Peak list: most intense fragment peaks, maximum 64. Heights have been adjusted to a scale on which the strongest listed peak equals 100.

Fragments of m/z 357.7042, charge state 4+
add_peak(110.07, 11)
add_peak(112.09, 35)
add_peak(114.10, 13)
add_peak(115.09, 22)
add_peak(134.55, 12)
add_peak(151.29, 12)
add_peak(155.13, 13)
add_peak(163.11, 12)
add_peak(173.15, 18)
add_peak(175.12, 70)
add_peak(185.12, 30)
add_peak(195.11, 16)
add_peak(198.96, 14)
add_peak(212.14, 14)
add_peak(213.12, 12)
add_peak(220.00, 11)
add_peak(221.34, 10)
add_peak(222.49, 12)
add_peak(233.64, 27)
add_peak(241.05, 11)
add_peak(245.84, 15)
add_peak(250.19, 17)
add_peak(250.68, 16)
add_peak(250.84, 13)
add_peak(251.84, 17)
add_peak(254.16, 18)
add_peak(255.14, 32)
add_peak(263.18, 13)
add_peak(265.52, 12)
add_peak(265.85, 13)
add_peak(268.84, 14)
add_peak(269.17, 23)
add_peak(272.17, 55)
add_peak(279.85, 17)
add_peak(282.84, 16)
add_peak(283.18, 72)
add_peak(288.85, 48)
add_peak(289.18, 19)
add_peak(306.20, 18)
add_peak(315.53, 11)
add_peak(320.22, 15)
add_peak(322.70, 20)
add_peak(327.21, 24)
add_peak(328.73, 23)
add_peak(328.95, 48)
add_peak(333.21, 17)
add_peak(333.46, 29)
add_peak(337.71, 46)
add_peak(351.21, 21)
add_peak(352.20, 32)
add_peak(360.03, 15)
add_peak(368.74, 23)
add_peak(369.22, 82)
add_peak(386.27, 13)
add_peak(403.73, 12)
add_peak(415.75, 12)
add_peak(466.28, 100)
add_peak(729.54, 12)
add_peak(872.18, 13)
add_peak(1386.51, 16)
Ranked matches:
  [+229.1629]-RRPRS[+79.9663]PPPR (99%)
Monoisotopic mass: 1426.7874 Da; Error: +0.2 ppm; Backbone bonds with an ion: 7 of 8; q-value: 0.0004; Organism: Homo sapiens; Neutral mass: 1426.788 Da
Peak labels: 466.28: y4, 369.22: y3, 175.12: y1, 272.17: y2, 112.09: Imm-R-NH3, 255.14: y2-NH3, 352.20: y3-NH3, 185.12: y3++, 233.64: y4++, 351.21: y3-H2O, 254.16: y2-H2O, 333.21: parent-H3PO4++++, 320.22: b3++, 263.18: b2-NH3++, 265.85: b4+++, 386.27: b1

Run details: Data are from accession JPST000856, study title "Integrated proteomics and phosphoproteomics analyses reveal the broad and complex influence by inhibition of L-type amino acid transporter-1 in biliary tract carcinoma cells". The sample was prepared from Homo sapiens. The sample: strain: HuCCT1; material: biliary tract cancer cells; extract: IMAC phosphopeptide enrichment. The protease used was trypsin. The spectra were recorded on Q Exactive.